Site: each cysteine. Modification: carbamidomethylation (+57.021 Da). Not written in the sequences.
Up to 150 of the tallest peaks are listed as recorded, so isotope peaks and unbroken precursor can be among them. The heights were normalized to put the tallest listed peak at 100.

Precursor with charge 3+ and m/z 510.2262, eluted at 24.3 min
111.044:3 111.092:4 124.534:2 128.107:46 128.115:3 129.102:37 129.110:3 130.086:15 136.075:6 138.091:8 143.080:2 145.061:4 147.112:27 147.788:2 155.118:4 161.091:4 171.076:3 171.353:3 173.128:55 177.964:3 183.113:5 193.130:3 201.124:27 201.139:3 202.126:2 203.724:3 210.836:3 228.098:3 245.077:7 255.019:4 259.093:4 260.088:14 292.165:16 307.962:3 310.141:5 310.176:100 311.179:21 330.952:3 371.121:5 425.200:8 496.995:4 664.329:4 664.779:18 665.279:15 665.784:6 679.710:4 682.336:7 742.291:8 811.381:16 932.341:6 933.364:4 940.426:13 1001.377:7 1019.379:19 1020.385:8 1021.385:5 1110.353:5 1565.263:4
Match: VTSGDEEEEKDYK - 99%
Molecular formula: C63H97N15O29; Precursor error: -0.6 ppm; Protein match: Endoplasmic reticulum lectin 1 (ERLEC1, Q96DZ1); Taxon: Homo sapiens; Order taken from the database: V1-T2, S3-E6, E9-K10
Peak identities:
147.112: y_1
310.176: y_2
425.200: y_3
682.336: y_5
811.381: y_6
940.426: y_7
664.779: y_11++
201.124: b_2
129.102: y_1-H2O
130.086: y_1-NH3
292.165: y_2-H2O
664.329: y_5-H2O
183.113: b_2-H2O
173.128: a_2
145.061: internal SG
245.077: internal DE
259.093: internal EE
260.088: internal SGD
136.075: immonium Y
202.126: b_2 iso1
311.179: y_2 iso1
665.279: y_11++ iso1
665.784: y_11++ iso2

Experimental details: Sample source (organism): Homo sapiens. Which fragmentation method? HCD.